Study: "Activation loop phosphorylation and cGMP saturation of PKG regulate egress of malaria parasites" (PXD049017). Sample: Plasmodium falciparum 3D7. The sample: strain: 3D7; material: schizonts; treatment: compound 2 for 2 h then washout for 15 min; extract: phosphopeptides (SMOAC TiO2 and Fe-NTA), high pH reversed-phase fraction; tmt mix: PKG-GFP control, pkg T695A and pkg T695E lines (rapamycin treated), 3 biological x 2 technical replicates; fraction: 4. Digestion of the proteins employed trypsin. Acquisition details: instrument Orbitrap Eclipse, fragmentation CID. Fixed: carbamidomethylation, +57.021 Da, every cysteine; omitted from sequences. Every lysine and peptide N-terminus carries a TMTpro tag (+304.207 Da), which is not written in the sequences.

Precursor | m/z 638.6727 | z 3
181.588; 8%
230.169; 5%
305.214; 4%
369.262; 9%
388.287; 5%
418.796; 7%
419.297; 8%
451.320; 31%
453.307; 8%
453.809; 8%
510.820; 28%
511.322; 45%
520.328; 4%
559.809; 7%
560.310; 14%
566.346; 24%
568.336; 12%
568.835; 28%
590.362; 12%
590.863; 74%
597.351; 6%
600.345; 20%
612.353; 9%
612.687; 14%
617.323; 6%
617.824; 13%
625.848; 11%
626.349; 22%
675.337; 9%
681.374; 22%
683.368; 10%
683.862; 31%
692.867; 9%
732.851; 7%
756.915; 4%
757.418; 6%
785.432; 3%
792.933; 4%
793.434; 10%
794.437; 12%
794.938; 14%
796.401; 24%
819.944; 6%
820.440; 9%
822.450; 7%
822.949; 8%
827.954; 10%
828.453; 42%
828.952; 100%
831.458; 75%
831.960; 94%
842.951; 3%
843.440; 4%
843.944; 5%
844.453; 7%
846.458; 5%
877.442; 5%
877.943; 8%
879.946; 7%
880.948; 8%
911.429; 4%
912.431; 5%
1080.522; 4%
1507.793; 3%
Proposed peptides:
1. KVS(ph)DDDDK, 99%
Mods: phosphorylation on S3
Formula: C60[13C]21H136N13[15N]6O30P
Mass error: -0.1 ppm
Bond coverage: 7 of 7
Taxon: Plasmodium falciparum
Residues the ladder does not order: none
Fragment ions:
y1	451.32
y2	566.35
y3	681.37
y4	796.40
y5	911.43
b1²⁺	369.26
b2²⁺	418.80
b4²⁺	559.81
b5²⁺	617.32
b3-H3PO4²⁺	453.31
b4-H3PO4²⁺	510.82
b5-H3PO4²⁺	568.34
b6-H3PO4²⁺	625.85
b7-H3PO4²⁺	683.37
tag ion	305.21
b3-H3PO4²⁺ 13C	453.81